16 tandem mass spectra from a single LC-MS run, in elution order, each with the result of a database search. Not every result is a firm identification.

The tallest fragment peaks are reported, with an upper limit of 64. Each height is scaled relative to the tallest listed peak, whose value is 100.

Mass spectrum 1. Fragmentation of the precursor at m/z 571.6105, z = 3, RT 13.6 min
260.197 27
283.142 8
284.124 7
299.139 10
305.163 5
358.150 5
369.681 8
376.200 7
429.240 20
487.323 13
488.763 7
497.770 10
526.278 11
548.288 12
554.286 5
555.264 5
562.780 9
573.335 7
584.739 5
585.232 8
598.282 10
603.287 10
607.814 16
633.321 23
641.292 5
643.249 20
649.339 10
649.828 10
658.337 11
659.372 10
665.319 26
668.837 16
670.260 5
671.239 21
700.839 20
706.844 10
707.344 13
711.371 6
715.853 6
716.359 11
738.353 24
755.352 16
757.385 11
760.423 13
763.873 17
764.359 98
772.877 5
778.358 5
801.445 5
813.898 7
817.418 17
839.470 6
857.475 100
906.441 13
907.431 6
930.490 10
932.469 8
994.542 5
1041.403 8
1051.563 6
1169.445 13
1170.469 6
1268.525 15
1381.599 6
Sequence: SVND(-18.01)TYGHPTGDQVLK 35% or S(-18.01)VNDTYGHPTGDQVLK 35% or SVNDT(-18.01)YGHPTGDQVLK 15%
The fragments leave the site open.
Peak annotations (best match): y2 at 260.197 | y4 at 487.323 | y6 at 659.372 | y7 at 760.423 | y8 at 857.475 | y8²⁺ at 429.240 | y9 at 994.542 | y9²⁺ at 497.770 | y10 at 1051.563 | y10²⁺ at 526.278 | y11²⁺ at 607.814 | y12²⁺ at 658.337 | y13²⁺ at 706.844 | y14²⁺ at 763.873 | y8-H2O at 839.470 | y9-H2O²⁺ at 488.763 | y12-H2O²⁺ at 649.339 | y12-NH3²⁺ at 649.828 | y14-NH3²⁺ at 755.352 | b3-H2O at 283.142 | b3-NH3 at 284.124 | int YGH at 358.150 | int PTGDQV at 598.282 | y13²⁺ M+1 at 707.344

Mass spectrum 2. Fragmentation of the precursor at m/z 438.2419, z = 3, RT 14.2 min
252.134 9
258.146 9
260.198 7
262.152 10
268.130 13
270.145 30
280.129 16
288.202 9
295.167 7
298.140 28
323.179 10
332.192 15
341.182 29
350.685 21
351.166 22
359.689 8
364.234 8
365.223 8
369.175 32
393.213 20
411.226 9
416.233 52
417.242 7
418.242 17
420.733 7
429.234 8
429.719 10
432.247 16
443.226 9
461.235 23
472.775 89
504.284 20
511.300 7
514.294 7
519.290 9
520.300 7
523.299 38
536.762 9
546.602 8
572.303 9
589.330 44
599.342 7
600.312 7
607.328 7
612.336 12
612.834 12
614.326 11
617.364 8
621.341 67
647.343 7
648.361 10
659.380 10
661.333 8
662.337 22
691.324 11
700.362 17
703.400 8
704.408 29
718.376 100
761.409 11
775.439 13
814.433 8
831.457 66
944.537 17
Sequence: AN(-17.03)VTLLEKENAK 75%
Peak annotations: y3 at 332.192 | y4 at 461.235 | y5 at 589.330 | y5²⁺ at 295.167 | y6 at 718.376 | y6²⁺ at 359.689 | y7 at 831.457 | y7²⁺ at 416.233 | y8 at 944.537 | y8²⁺ at 472.775 | y9²⁺ at 523.299 | y11²⁺ at 621.341 | b3 at 268.130 | b4 at 369.175 | y4-H2O at 443.226 | y5-NH3 at 572.303 | y6-H2O at 700.362 | y6-H2O²⁺ at 350.685 | y7-NH3 at 814.433 | y9-H2O²⁺ at 514.294 | y11-H2O²⁺ at 612.336 | y11-NH3²⁺ at 612.834 | b4-H2O at 351.166 | a4 at 341.182 | int EK at 258.146 | int N(-17.03)VT-H2O at 280.129 | int N(-17.03)VT at 298.140 | int N(-17.03)VTL at 411.226

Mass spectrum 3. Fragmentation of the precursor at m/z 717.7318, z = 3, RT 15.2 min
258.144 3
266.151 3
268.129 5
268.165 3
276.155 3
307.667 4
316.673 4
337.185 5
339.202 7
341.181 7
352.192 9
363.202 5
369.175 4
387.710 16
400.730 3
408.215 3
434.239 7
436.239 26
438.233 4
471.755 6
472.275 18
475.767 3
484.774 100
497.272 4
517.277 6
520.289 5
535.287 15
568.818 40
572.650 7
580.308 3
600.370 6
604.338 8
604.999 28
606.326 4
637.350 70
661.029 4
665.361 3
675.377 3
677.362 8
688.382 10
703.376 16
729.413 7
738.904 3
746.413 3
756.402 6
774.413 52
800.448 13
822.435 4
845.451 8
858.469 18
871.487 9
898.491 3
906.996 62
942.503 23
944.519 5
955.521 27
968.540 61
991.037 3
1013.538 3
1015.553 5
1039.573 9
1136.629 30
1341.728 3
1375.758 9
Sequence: VAAPPPAATPAAPAPAAEKPVEK 99%
Precursor mass error: +0.0 ppm | Share of listed intensity explained: 70% | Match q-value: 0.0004 | Organism: Myxococcus xanthus
Peak annotations: y2 at 276.155 | y4 at 472.275 | y5 at 600.370 | y6 at 729.413 | y7 at 800.448 | y7²⁺ at 400.730 | y8 at 871.487 | y9 at 968.540 | y9²⁺ at 484.774 | y10 at 1039.573 | y10²⁺ at 520.289 | y11 at 1136.629 | y11²⁺ at 568.818 | y14 at 1375.758 | y14²⁺ at 688.382 | y15²⁺ at 738.904 | y18²⁺ at 858.469 | y19²⁺ at 906.996 | y20²⁺ at 955.521 | y20³⁺ at 637.350 | y21²⁺ at 991.037 | y21³⁺ at 661.029 | b4 at 339.202 | b7 at 604.338 | b8 at 675.377 | b11 at 944.519 | b12 at 1015.553 | y2-H2O at 258.144 | y9-H2O²⁺ at 475.767 | int APP at 266.151 | int AAPP at 337.185 | int PAAT at 341.181 | int APPP at 363.202 | int PAAE at 369.175 | int PPPAA at 434.239 | int PPAAT at 438.233 | int PAAEK at 497.272 | int PPPAAT at 535.287

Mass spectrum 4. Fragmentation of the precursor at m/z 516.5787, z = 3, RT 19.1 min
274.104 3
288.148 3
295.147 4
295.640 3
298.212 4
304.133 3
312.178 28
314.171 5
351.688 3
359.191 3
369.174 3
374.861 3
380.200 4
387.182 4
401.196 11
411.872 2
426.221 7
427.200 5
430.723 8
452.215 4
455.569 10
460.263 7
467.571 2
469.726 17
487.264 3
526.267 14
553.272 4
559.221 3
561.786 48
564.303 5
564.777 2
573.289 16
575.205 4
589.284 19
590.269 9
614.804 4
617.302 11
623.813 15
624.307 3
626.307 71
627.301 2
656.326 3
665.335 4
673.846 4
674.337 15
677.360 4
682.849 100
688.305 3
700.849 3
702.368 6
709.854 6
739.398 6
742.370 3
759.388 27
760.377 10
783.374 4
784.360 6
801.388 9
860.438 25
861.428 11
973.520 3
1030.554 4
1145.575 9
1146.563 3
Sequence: M(+15.99)AT(-18.01)TDGLTGLYNHR 60% or M(+15.99)ATT(-18.01)DGLTGLYNHR 20%
The fragments leave the site open.
Organism: Myxococcus xanthus
Peak annotations (best match): y2 at 312.178 | y3 at 426.221 | y4 at 589.284 | y4²⁺ at 295.147 | y5 at 702.368 | y5²⁺ at 351.688 | y6 at 759.388 | y6²⁺ at 380.200 | y7 at 860.438 | y7²⁺ at 430.723 | y8 at 973.520 | y8²⁺ at 487.264 | y9 at 1030.554 | y10 at 1145.575 | y10²⁺ at 573.289 | y11²⁺ at 623.813 | y12²⁺ at 665.335 | y13²⁺ at 700.849 | y13³⁺ at 467.571 | b7 at 688.305 | y6-NH3 at 742.370 | y10-NH3²⁺ at 564.777 | y11-H2O²⁺ at 614.804 | y12-H2O²⁺ at 656.326 | int TDG at 274.104

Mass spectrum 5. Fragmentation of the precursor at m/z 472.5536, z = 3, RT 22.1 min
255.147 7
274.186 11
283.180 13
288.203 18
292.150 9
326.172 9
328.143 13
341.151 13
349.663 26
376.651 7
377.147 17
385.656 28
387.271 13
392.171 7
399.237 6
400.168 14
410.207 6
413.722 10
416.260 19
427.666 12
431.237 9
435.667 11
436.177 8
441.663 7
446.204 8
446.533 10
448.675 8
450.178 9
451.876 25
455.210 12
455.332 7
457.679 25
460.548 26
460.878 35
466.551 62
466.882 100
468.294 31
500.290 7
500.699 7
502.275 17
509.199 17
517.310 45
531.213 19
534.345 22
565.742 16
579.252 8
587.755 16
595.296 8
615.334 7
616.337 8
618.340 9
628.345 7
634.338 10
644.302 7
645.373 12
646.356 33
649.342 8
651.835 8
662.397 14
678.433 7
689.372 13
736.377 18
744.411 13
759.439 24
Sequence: QIIFDDETQIR, carrying a calcium ion in place of two protons (+37.947 Da) at an undetermined site 90%
Peak annotations: y2 at 288.203 | y3 at 416.260 | y4 at 517.310 | y5 at 646.356 | y6²⁺ at 400.168 | y7²⁺ at 457.679 | y8²⁺ at 531.213 | y9²⁺ at 587.755 | y9³⁺ at 392.171 | y10²⁺ at 644.302 | y3-NH3 at 399.237 | y4-NH3 at 500.290 | y5-H2O at 628.345 | y7-H2O²⁺ at 448.675 | y9-NH3²⁺ at 579.252 | precursor-H2O³⁺ at 466.551 | precursor-NH3³⁺ at 466.882

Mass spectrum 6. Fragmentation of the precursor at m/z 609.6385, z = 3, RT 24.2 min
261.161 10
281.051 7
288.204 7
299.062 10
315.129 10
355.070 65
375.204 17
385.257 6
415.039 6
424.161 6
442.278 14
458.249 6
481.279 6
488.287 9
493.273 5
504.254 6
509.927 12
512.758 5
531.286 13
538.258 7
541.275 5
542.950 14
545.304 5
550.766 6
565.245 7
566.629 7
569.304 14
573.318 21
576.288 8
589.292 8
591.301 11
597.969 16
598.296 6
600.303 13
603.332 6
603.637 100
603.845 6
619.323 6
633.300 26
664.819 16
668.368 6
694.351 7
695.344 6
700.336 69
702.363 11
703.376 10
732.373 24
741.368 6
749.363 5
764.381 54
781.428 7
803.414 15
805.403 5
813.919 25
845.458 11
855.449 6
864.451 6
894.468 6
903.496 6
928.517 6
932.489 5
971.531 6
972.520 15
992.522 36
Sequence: none found

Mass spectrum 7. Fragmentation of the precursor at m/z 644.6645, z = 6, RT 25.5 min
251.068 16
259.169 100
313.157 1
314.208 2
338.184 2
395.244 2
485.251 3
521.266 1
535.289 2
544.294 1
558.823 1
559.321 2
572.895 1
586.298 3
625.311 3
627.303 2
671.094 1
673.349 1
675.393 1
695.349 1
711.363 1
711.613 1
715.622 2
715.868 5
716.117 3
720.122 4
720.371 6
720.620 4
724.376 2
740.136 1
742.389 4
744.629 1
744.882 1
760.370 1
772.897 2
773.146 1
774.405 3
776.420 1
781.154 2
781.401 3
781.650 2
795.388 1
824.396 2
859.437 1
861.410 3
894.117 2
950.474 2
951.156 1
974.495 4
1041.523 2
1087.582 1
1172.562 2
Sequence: VAAPPPAATPAAPAPAAEKPVEKPGHQVTSPFVGTFYR plus a calcium ion in place of two protons (+37.947 Da), site not determined 40%
Peak annotations: y2 at 338.184 | y3 at 485.251 | y4 at 586.298 | y6 at 742.389 | y24³⁺ at 894.117 | b8 at 675.393 | b9 at 776.420 | b19²⁺ at 859.437 | b23³⁺ at 724.376 | y5-H2O at 625.311 | y5-H2O²⁺ at 313.157

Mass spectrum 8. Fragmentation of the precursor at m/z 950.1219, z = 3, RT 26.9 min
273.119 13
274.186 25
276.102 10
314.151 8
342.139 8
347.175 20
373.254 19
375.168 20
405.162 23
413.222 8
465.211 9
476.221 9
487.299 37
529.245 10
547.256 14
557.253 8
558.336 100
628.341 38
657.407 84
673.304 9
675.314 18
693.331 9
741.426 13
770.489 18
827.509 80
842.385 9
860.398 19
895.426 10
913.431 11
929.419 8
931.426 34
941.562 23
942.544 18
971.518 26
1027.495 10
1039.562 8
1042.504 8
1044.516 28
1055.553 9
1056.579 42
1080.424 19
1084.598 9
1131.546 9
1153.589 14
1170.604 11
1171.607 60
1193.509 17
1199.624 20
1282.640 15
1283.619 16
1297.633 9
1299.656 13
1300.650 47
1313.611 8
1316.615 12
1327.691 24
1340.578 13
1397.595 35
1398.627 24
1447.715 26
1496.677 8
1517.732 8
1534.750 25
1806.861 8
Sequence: unidentified

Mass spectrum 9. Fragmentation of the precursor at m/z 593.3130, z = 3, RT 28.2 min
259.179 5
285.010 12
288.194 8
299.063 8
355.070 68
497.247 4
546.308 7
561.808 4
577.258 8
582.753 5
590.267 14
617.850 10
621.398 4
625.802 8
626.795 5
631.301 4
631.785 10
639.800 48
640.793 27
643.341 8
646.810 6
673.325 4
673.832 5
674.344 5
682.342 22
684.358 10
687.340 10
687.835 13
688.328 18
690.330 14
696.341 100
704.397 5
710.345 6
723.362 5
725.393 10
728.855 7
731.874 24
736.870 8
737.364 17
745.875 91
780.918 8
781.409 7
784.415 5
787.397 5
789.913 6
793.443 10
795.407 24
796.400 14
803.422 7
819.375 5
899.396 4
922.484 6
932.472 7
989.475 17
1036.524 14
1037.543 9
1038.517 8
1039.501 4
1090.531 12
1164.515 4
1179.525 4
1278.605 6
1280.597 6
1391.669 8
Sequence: VKEAQSVNEGDVLVVLG with a sodium ion in place of a proton (+21.982 Da) (unlocalised) 90%
Organism: Myxococcus xanthus
Peak annotations: y3 at 288.194 | y8 at 793.443 | y9 at 922.484 | y10 at 1036.524 | b6 at 643.341 | b11 at 1179.525 | b11²⁺ at 590.267 | b12²⁺ at 639.800 | b13 at 1391.669 | b13²⁺ at 696.341 | b14²⁺ at 745.875 | b15²⁺ at 795.407 | b13-H2O²⁺ at 687.340 | b13-NH3²⁺ at 687.835 | b14-H2O²⁺ at 736.870 | b14-NH3²⁺ at 737.364

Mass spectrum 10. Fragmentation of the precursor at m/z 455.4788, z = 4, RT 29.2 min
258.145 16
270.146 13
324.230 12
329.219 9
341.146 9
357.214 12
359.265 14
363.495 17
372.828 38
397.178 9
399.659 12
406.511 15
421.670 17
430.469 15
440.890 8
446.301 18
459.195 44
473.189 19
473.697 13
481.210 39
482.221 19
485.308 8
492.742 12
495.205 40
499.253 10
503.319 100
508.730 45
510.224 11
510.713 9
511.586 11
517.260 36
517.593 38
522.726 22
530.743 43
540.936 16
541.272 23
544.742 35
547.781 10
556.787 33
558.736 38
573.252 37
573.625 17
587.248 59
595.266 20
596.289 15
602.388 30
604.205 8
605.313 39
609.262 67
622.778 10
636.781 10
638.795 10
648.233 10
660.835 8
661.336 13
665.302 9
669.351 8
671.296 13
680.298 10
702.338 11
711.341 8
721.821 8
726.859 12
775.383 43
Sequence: unidentified

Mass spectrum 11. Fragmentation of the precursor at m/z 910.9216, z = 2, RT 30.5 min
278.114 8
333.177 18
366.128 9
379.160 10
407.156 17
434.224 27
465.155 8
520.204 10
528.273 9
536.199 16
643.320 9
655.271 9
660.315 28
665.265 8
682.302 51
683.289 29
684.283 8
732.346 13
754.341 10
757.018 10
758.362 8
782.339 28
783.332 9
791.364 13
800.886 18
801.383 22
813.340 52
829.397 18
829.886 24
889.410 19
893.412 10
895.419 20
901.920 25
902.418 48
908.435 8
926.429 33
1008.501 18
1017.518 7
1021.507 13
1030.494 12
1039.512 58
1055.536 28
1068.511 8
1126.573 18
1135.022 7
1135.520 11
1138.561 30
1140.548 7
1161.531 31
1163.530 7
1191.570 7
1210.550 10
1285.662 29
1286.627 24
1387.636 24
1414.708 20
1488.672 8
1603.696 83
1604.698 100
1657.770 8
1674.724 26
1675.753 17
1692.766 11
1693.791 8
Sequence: YGGEEFVIIMPETDAK and a sodium ion in place of a proton (+21.982 Da), position not fixed by the fragments 90%
Peak annotations: y3 at 333.177 | y4 at 434.224 | y6 at 682.302 | y7 at 813.340 | y8 at 926.429 | y9 at 1039.512 | y10 at 1138.561 | y11 at 1285.662 | y11²⁺ at 643.320 | y12 at 1414.708 | y14²⁺ at 800.886 | y15 at 1657.770 | y15²⁺ at 829.397 | b3 at 278.114 | b4 at 407.156 | b5 at 536.199 | b7 at 782.339 | b8 at 895.419 | b9 at 1008.501 | b12 at 1387.636 | b13 at 1488.672 | b14 at 1603.696 | b15 at 1674.724 | y9-H2O at 1021.507 | b6-H2O at 665.265 | a4 at 379.160 | a7 at 754.341 | precursor-H2O²⁺ at 901.920 | precursor-NH3²⁺ at 902.418 | y14²⁺ M+1 at 801.383 | b14 M+1 at 1604.698

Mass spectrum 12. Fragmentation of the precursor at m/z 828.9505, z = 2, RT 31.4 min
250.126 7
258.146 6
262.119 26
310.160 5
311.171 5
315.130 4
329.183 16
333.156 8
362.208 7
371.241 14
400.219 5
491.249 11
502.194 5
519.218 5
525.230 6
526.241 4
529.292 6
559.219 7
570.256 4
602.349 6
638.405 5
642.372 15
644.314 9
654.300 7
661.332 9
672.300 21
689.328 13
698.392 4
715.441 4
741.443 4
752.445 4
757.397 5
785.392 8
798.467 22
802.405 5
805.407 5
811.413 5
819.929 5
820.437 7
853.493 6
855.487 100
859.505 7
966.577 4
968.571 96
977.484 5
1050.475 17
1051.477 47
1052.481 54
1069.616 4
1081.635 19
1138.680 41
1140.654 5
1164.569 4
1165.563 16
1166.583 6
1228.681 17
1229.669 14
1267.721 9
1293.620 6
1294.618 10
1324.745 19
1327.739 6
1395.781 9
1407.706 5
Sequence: FNAGEGIIGGVLK(+226.08)R 90%
Precursor mass error: +2.8 ppm | Share of listed intensity explained: 53% | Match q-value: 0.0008
Peak annotations: y2 at 529.292 | y3 at 642.372 | y4 at 741.443 | y5 at 798.467 | y6 at 855.487 | y7 at 968.571 | y9 at 1138.680 | y10 at 1267.721 | y11 at 1324.745 | y12 at 1395.781 | y12²⁺ at 698.392 | b2 at 262.119 | b3 at 333.156 | b5 at 519.218 | b7 at 689.328 | b8 at 802.405 | b5-NH3 at 502.194 | b6-NH3 at 559.219 | b7-NH3 at 672.300 | b8-NH3 at 785.392 | a7 at 661.332 | precursor-NH3²⁺ at 820.437 | int AGEG at 315.130

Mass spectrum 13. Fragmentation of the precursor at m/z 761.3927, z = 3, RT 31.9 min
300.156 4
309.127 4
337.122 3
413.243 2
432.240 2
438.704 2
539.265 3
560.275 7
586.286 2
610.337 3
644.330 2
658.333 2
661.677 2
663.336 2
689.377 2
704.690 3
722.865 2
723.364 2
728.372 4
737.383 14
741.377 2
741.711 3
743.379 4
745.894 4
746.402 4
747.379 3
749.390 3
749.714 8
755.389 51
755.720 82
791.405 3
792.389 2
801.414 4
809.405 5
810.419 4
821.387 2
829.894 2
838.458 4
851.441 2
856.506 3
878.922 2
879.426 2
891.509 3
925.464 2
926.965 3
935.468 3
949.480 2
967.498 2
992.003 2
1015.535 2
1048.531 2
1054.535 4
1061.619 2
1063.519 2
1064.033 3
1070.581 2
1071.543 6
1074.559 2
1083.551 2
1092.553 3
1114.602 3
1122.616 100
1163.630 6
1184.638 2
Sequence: unidentified

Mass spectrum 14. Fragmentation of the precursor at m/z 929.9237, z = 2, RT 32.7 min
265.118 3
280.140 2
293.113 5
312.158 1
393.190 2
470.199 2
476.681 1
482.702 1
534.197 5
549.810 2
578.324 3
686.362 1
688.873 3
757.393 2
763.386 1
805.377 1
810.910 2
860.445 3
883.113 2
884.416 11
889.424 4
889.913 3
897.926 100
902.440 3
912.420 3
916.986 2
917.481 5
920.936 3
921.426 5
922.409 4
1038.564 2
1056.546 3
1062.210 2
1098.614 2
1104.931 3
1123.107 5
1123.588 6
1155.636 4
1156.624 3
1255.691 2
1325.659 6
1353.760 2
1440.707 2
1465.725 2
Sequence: M(+15.99)RDDNFFGK(+226.08)LMSR 40%
Peak annotations: y3 at 393.190 | y5 at 860.445 | y6 at 917.481 | y9 at 1325.659 | b4 at 534.197 | b4-CH4SO at 470.199 | precursor-CH4SO²⁺ at 897.926 | precursor-H2O²⁺ at 920.936 | precursor-NH3²⁺ at 921.426

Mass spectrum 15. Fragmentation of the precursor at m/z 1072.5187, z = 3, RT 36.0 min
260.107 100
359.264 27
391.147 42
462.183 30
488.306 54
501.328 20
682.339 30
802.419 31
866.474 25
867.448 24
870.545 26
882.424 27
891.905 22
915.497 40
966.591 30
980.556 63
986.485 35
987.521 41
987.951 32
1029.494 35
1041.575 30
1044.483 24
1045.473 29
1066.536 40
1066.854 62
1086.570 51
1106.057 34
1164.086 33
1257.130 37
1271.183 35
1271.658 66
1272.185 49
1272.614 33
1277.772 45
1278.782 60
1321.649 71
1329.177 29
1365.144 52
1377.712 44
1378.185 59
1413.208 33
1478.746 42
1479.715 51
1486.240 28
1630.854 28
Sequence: MQMALESVDHTAASIEEEAEKIQAN(+0.98)ELVK 85%
Precursor mass error: -1.0 ppm | Share of listed intensity explained: 32%
Peak annotations: y3 at 359.264 | y4 at 488.306 | y7 at 802.419 | y8 at 915.497 | y20²⁺ at 1106.057 | y25²⁺ at 1377.712 | y26²⁺ at 1413.208 | y27²⁺ at 1478.746 | b2 at 260.107 | b3 at 391.147 | b4 at 462.183 | precursor-H2O³⁺ at 1066.536 | precursor-NH3³⁺ at 1066.854

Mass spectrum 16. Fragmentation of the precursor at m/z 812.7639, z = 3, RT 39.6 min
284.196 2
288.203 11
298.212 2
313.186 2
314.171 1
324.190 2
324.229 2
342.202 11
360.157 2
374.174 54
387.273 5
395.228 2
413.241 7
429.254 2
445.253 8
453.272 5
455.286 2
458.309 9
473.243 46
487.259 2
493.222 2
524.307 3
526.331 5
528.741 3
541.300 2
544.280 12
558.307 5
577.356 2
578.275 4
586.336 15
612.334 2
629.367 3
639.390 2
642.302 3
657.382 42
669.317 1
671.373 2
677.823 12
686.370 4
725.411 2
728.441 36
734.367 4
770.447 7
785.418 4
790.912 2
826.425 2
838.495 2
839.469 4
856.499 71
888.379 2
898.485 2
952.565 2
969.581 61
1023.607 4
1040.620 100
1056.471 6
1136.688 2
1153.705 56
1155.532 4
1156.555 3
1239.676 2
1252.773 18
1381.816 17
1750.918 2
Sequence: GVTHYEGSGPAVQALLAVPILEASG 90%
Precursor mass error: +0.1 ppm | Share of listed intensity explained: 17% | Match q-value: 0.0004 | Organism: Myxococcus xanthus
Peak annotations: y7 at 686.370 | y12 at 1153.705 | b9 at 888.379 | b10²⁺ at 493.222 | b11 at 1056.471 | b11²⁺ at 528.741 | b12 at 1155.532 | b12²⁺ at 578.275 | b13²⁺ at 642.302 | b14²⁺ at 677.823 | b15²⁺ at 734.367 | b16²⁺ at 790.912 | b17²⁺ at 826.425 | b18 at 1750.918 | b14-NH3²⁺ at 669.317 | int LAV at 284.196 | int ALL at 298.212 | int QAL at 313.186 | int LEA at 314.171 | int PIL at 324.229 | int PILE at 453.272 | int PILEA at 524.307

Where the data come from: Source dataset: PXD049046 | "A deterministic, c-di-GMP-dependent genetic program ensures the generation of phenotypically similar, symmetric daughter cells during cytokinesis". Source organism: Myxococcus xanthus. Sample conditions: material: cells; treatment: biotin 100 µM and cephalexin 35 µg/ml; time: 4 h; medium: 1% CTT liquid medium; extract: streptavidin enrichment of biotinylated proteins, on-bead tryptic digest. Protein cleavage by trypsin. Precursors were fragmented using HCD; instrument: Orbitrap Exploris 480.